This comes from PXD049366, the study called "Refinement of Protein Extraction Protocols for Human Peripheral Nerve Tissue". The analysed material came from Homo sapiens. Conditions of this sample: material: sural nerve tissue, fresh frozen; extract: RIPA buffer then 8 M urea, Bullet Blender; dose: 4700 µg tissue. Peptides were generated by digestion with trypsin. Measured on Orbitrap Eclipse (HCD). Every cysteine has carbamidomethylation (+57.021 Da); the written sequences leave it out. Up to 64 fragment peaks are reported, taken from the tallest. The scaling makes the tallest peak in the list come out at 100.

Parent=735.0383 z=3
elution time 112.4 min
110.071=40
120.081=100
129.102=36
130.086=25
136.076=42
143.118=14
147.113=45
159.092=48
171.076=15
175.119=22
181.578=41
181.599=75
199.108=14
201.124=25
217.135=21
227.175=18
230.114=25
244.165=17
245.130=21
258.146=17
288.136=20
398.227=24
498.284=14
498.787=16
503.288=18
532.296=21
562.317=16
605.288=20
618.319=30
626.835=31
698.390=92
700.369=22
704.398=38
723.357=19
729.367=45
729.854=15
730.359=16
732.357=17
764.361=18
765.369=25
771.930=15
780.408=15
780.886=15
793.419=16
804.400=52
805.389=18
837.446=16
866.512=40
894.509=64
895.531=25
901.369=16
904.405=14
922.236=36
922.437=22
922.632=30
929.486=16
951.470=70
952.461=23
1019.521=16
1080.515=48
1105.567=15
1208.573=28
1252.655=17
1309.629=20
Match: LREQ[+0.9840]LGPVTQEFWDNLEK (confidence 0.90)
Theoretical neutral mass: 2202.0957 Da
From protein: Apolipoprotein A-I (APOA1, P02647)
Protein's organism: Homo sapiens
Order taken from the database: L1-G6, N15-E17
Peak labels: 120.081 imm F | 698.390 b6 | 951.470 y7 | 894.509 b8 | 804.400 y6 | 159.092 imm W | 1080.515 y8 | 147.113 y1 | 729.367 parent-NH3 3+ | 626.835 b11 2+ | 618.319 y5 | 1208.573 y9 | 130.086 y1-NH3 | 201.124 internal VT | 398.227 b7 2+ | 700.369 b12 2+ | 1309.629 y10 | 503.288 y4 | 258.146 y2-H2O | 1252.655 b11 | 562.317 b10 2+ | 498.787 b9 2+ M+1 | 793.419 b13 2+ | 498.284 b9 2+